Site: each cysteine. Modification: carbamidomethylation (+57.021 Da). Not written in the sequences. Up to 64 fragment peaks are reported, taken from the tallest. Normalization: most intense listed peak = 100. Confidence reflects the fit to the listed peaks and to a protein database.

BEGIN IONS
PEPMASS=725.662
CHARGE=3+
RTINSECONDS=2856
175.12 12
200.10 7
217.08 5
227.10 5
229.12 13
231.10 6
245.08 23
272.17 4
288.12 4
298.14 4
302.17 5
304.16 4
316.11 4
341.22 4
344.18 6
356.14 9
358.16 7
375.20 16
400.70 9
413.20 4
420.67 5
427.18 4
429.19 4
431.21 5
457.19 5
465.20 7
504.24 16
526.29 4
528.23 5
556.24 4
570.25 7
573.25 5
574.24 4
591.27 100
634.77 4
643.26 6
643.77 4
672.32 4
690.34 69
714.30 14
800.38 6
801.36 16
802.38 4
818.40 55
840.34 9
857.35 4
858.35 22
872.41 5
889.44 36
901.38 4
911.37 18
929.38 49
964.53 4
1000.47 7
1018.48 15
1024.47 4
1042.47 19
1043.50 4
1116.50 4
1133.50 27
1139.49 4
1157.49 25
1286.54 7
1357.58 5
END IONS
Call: APEETGESGALDEAQVSEAER (confidence 99%)
Calculated monoisotopic mass: 2173.9611 Da
Intensity explained: 86%
From protein: BOS complex subunit NCLN (TGME49_231130, S8EZY4)
Organism: Toxoplasma gondii
Neutral mass: 2173.964 Da
Peak labels: y1 at 175.12, internal-AQ at 200.10, internal-ES at 217.08, internal-PE at 227.10, internal-LD at 229.12, internal-ET at 231.10, internal-DE at 245.08, internal-ETG at 288.12, b3 at 298.14, y2 at 304.16, internal-DEA at 316.11, internal-PEE at 356.14, internal-LDE at 358.16, y3 at 375.20, y7-18^2 at 400.70, b4 at 427.18, internal-ALDE at 429.19, internal-PEET at 457.19, y4 at 504.24, b5 at 528.23, y5-17 at 574.24, y5 at 591.27, internal-PEETGE at 643.26, y6 at 690.34, b7 at 714.30, y7-18 at 800.38, y7 at 818.40, b9-18 at 840.34, b9 at 858.35, y8-17 at 872.41, y8 at 889.44, b10-18 at 911.37, b10 at 929.38, y9-18 at 1000.47, y9 at 1018.48, b11-18 at 1024.47, b11 at 1042.47, y10 at 1133.50, b12-18 at 1139.49, b12 at 1157.49, b13 at 1286.54, b14 at 1357.58

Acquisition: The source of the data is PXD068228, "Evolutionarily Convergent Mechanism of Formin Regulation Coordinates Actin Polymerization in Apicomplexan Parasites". The sample derives from Toxoplasma gondii ME49. Sample details: strain: ME49; extract: in-gel tryptic digest. Protein digestion was performed with trypsin. Instrument used: Orbitrap Eclipse.